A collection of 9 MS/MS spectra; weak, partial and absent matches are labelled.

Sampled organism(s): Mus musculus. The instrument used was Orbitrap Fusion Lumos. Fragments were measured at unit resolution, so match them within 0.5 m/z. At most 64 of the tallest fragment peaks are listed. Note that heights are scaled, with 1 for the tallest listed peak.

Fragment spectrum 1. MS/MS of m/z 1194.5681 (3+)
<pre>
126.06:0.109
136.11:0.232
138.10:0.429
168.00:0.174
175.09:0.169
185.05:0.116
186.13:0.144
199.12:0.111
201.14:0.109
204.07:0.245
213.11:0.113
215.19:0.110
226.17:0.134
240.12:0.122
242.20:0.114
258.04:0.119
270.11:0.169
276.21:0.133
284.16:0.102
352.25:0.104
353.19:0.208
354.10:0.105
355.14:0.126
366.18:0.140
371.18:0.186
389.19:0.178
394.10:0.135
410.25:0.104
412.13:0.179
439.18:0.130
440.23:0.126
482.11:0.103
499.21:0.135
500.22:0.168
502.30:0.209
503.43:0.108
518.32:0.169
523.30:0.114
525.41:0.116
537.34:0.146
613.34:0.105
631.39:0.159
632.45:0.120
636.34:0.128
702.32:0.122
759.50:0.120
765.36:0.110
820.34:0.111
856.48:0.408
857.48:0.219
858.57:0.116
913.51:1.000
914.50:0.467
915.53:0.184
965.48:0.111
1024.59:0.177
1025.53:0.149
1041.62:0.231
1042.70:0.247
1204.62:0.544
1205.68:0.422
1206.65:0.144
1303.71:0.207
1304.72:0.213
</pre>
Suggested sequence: not identified

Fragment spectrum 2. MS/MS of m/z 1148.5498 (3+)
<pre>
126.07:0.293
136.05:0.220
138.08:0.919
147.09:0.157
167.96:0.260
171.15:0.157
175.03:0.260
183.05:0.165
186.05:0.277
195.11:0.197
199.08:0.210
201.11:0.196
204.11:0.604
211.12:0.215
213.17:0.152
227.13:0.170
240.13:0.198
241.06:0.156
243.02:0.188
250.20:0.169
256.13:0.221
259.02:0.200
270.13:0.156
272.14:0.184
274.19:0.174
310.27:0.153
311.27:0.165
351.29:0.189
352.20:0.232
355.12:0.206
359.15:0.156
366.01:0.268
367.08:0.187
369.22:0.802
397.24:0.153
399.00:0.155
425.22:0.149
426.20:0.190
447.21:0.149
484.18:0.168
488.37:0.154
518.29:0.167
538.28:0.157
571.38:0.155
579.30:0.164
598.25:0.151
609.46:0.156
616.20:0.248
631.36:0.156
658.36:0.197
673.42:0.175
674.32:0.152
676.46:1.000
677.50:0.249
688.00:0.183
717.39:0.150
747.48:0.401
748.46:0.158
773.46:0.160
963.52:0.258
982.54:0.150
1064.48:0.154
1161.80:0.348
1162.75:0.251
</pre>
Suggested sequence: not identified

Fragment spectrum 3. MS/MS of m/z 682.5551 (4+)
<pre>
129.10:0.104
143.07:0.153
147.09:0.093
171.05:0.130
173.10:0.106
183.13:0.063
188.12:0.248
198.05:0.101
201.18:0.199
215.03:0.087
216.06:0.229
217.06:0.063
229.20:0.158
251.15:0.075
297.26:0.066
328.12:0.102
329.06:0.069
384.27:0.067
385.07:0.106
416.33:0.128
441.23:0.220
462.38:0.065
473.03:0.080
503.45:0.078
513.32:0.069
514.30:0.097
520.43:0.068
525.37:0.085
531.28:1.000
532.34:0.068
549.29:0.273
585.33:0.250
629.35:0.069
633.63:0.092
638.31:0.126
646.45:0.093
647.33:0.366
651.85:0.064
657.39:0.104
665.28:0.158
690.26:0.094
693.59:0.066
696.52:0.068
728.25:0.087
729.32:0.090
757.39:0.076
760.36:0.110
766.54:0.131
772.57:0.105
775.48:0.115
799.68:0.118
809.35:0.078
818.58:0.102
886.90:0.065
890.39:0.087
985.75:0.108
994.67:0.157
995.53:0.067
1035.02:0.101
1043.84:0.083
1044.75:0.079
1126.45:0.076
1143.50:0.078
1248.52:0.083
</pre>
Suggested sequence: NTVDLVNTHHLHSSS[Phospho]DDEDDRLK [about even]; NTVDLVNTHHLHS[Phospho]SSDDEDDRLK [less likely]; NTVDLVNTHHLHSS[Phospho]SDDEDDRLK [less likely]; NTVDLVNT[Phospho]HHLHSSSDDEDDRLK [less likely]
Identified fragments for the leading candidate:
y1-H2O 129.10
y1 147.09
a2 188.12
b2-H2O 198.05
b2 216.06
b3-H2O 297.26
y3 416.33
y8 2+ 503.45
y4-H2O 513.32
y4-NH3 514.30
b5-H2O 525.37
y4 531.28
y4 isotope 532.34
y5-NH3 629.35
y5 646.45
y12-H3PO4 2+ 693.59
y18 3+ 729.32
y6-H2O 757.39
y6 775.48
y14-H3PO4 2+ 818.58
y15-H3PO4 2+ 886.90
y7 890.39
b9 or y17-H3PO4 2+ 994.67
y17 2+ or y18-H3PO4 2+ 1043.84
y11-H3PO4 1248.52

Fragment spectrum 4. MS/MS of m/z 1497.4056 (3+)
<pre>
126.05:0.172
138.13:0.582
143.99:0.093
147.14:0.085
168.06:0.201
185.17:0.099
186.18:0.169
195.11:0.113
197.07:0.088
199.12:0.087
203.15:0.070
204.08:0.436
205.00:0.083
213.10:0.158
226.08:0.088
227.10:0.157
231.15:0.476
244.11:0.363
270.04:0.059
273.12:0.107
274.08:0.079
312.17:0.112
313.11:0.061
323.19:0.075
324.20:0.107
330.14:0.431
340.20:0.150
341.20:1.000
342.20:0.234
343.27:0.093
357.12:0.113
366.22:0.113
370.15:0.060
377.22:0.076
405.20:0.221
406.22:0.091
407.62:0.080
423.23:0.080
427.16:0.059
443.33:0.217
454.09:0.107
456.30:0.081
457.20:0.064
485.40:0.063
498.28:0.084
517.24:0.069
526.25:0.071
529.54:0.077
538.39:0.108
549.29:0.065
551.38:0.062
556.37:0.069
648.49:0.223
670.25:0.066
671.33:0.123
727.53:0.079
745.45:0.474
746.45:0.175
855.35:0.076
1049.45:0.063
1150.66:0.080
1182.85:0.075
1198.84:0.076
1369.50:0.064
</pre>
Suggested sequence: none found

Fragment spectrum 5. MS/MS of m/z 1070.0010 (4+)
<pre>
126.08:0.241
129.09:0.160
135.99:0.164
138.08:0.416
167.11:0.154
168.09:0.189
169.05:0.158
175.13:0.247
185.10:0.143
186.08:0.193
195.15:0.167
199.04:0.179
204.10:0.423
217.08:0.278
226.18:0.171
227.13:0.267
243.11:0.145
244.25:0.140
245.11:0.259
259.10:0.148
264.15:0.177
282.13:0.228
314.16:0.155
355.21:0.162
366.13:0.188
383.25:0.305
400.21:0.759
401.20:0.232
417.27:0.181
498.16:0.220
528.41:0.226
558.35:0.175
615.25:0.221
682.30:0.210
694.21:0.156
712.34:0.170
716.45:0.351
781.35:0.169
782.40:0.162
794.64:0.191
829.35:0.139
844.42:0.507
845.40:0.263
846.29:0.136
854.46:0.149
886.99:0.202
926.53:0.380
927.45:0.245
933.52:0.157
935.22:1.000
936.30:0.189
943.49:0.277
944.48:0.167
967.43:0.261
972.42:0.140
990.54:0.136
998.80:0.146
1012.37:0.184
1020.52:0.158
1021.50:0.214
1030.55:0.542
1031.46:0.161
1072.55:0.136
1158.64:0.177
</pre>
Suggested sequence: no peptide assigned

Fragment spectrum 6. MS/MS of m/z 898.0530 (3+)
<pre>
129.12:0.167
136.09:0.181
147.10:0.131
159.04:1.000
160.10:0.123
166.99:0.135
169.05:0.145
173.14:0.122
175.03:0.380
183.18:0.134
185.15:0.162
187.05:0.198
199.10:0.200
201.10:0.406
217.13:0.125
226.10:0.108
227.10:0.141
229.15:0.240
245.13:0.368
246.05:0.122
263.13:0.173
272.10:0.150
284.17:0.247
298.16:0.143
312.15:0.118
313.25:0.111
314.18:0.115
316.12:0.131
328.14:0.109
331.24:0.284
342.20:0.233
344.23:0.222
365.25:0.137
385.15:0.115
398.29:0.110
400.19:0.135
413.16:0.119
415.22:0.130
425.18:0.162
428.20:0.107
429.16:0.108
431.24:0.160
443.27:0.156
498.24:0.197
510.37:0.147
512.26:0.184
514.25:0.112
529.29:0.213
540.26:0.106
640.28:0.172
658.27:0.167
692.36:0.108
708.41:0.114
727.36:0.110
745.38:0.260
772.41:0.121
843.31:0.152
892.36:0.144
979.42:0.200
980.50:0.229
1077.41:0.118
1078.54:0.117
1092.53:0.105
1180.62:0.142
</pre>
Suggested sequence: DLWPM[Oxidation]VSPEDTQSLSFSEES[Phospho]PSK [almost certain]
Order not fixed by the main ion series: D1-L2, M5-Q12, S13-L14, S15-F16, S17-E19, P21-S22
Identified fragments:
y1-H2O 129.12
y1 147.10
imm(W) 159.04
a2 201.10
y2-NH3 217.13
b2 229.15
y3-NH3 or y5 2+ 314.18
y3 331.24
y4-H3PO4 400.19
b3 415.22
y4 498.24
b4 512.26
y5-H3PO4 529.29
y6-H3PO4 658.27
b12 2+ 708.41
y7 843.31
y9-H3PO4 979.42
y9 1077.41
y10-H3PO4 1092.53

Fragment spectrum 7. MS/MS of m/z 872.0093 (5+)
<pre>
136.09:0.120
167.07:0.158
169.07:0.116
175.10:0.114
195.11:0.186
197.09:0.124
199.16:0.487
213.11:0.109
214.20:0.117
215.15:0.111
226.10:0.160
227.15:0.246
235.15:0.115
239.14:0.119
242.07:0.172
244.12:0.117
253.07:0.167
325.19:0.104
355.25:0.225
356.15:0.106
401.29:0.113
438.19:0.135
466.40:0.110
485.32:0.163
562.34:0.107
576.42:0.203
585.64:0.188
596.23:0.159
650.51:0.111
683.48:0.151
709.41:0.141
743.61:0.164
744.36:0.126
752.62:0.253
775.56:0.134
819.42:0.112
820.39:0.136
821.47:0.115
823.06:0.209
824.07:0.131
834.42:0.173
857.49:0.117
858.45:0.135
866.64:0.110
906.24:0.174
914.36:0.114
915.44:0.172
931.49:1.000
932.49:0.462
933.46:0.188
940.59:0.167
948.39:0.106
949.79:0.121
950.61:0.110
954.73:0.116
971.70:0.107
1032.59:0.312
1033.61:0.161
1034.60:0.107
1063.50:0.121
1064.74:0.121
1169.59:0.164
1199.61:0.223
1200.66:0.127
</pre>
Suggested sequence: not identified

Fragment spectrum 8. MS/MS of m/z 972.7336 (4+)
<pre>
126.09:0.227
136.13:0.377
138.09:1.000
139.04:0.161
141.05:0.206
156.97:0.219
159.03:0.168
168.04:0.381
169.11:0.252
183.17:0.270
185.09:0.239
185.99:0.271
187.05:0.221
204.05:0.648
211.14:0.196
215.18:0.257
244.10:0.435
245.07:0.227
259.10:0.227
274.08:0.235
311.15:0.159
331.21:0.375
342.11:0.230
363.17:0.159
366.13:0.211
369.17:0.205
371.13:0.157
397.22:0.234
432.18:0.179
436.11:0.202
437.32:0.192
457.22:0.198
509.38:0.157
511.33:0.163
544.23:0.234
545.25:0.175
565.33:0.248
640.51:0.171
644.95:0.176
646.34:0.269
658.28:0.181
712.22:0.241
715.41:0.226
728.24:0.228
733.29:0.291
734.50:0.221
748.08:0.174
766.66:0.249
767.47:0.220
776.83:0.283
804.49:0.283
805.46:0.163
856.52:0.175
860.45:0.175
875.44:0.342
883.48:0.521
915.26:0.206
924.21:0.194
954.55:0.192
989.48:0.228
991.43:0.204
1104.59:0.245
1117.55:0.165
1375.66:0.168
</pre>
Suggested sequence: unassigned

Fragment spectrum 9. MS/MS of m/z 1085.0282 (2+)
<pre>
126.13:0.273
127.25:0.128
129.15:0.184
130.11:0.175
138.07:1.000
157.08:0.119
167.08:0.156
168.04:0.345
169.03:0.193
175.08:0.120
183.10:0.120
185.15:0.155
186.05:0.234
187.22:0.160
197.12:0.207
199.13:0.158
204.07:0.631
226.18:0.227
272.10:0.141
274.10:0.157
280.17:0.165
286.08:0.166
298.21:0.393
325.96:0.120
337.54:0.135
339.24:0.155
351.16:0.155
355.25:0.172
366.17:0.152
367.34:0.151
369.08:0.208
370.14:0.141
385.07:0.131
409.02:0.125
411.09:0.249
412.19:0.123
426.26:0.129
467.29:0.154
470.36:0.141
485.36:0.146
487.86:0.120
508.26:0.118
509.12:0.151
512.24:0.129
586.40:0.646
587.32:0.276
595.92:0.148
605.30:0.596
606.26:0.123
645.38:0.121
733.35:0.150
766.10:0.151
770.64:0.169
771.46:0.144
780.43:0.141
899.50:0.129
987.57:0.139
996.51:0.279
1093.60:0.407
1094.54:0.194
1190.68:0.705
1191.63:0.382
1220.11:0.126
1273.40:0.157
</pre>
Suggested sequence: unassigned